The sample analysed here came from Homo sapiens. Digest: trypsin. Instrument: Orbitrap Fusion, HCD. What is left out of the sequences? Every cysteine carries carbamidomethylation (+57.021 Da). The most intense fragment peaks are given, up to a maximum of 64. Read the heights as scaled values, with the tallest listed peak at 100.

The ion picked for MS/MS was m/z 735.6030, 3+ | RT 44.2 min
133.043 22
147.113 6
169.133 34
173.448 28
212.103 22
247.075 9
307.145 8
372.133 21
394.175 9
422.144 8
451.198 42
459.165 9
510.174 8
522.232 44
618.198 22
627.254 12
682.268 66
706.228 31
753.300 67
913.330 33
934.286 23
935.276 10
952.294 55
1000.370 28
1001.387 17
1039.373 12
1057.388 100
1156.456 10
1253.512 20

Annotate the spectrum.
y1 147.113
y2 307.145
y3 394.175
y4 451.198
y5 522.232
y6 682.268
y7 753.300
y8 913.330
y9 1000.370
y10 1057.388
y11 1156.456
y12 1253.512
y12(2+) 627.254
b2 247.075
b5 618.198
b8 952.294
y10-18 1039.373
b8-18 934.286
b8-17 935.276
int. PN 212.103
int. PNC 372.133
int. PNCS 459.165
int. PNCSCS 706.228
immonium C(cam) 133.043

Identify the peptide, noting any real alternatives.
{"MDPNCSCSPVGSCACAGSCK": "99%"}

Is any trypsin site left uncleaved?
Zero.

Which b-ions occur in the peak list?
b2, b5 and b8.